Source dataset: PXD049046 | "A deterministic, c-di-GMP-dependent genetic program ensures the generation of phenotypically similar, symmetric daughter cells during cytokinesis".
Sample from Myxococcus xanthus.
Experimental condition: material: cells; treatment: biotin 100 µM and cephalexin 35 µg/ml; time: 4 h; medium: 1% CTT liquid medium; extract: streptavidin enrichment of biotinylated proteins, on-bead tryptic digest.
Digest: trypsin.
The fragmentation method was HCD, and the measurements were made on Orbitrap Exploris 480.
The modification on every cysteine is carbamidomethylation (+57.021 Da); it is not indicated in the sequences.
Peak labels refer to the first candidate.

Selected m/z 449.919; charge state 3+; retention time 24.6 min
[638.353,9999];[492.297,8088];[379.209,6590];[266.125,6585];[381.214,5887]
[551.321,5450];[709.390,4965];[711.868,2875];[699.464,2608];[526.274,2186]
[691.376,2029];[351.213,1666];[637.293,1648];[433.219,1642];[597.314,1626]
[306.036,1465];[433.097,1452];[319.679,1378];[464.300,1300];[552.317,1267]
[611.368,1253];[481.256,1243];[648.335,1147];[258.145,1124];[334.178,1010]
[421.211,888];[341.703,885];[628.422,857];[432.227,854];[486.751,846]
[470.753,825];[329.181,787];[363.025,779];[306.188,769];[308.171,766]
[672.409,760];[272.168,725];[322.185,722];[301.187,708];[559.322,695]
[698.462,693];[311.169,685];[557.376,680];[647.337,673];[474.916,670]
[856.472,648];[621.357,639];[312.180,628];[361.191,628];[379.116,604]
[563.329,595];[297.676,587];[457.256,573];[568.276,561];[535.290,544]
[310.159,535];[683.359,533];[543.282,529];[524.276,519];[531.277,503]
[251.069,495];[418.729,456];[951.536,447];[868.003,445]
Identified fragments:
- 381.21: y3 +YAK
- 551.32: y5 +GI
- 638.35: y6 +S
- 319.68: y6(2+)
- 709.39: y7 +A
- 266.13: b3 +GHA
- 379.21: b4 +I
- 492.30: b5 +L
- 311.17: y6-17(2+)
- 691.38: y7-18
- 951.54: y9-18
- 621.36: b6-18
- 418.73: b9-18(2+)
- 351.21: a4
- 464.30: a5
- 258.15: int SGI
- 329.18: int ASGI
- 334.18: int GIY
- 421.21: int SGIY
Plausible peptides: {"GHAILFASGIYAK": "65%", "GHALLFASGIYAK": "35%"}
The I/L forms fit the peaks equally well.